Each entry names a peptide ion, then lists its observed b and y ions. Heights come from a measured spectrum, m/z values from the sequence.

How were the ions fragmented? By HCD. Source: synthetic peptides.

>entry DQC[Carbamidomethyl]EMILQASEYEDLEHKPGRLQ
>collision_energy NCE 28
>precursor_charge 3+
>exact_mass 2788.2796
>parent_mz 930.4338
Peak	mz	RelativeIntensity	annotation
1	147.076	4167	y1
2	244.093	3333	b2
3	260.160	1666	y2
4	404.123	1250	b3
5	533.166	2084	b4
6	570.336	5835	y5
7	664.207	2084	b5
8	698.431	1666	y6
9	742.878	1250	y12²⁺
10	777.291	833	b6
11	835.490	1666	y7
12	850.916	2500	y14²⁺
13	886.434	4583	y15²⁺
14	950.463	3750	y16²⁺
15	1007.005	10000	y17²⁺
16	1063.547	4167	y18²⁺
17	1129.068	3333	y19²⁺
18	1193.589	2084	y20²⁺
19	1273.604	1666	y21²⁺
20	1484.749	833	y12

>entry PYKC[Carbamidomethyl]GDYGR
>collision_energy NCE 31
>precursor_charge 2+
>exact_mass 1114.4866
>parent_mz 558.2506
Peak	mz	RelativeIntensity	annotation
1	175.119	700	y1
2	261.123	2700	b2
3	389.218	900	b3
4	395.204	4500	y3
5	428.193	6802	y7²⁺
6	509.724	4299	y8²⁺
7	510.231	2000	y4
8	549.249	2000	b4
9	567.252	3401	y5
10	721.297	1500	b6
11	727.283	10000	y6
12	855.378	8701	y7
13	1018.441	3501	y8

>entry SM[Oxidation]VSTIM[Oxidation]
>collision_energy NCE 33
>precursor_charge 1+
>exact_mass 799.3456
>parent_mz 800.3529
Peak	mz	RelativeIntensity	annotation
1	166.053	6299	y1
2	235.075	10000	b2
3	279.137	4199	y2
4	334.143	7100	b3
5	380.185	900	y3
6	421.175	1600	b4
7	467.217	1500	y4
8	522.223	500	b5
9	566.285	600	y5

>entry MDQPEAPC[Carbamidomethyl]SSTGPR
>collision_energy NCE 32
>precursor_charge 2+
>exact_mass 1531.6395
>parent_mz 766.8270
Peak	mz	RelativeIntensity	annotation
1	247.075	1200	b2
2	272.172	200	y2
3	329.193	300	y3
4	375.133	1700	b3
5	430.241	300	y4
6	431.198	1400	y8²⁺
7	466.716	500	y9²⁺
8	517.273	300	y5
9	579.764	2100	y11²⁺
10	601.229	200	b5
11	604.305	500	y6
12	672.266	300	b6
13	764.336	600	y7
14	861.388	10000	y8
15	932.425	3601	y9
16	1061.468	1500	y10
17	1158.521	9502	y11

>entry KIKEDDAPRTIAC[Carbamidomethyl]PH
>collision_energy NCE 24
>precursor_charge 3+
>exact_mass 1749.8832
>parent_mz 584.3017
Peak	mz	RelativeIntensity	annotation
1	156.077	1899	y1
2	242.186	1500	b2
3	253.130	3301	y2
4	370.281	500	b3
5	413.160	300	y3
6	499.324	300	b4
7	511.764	10000	y9²⁺
8	527.288	300	b9²⁺
9	569.277	5898	y10²⁺
10	614.351	1899	b5
11	626.791	1000	y11²⁺
12	669.872	800	b12²⁺
13	691.312	3201	y12²⁺
14	698.329	300	y6
15	729.378	3301	b6
16	749.888	3799	b13²⁺
17	755.359	9800	y13²⁺
18	798.414	1000	b14²⁺
19	811.901	5801	y14²⁺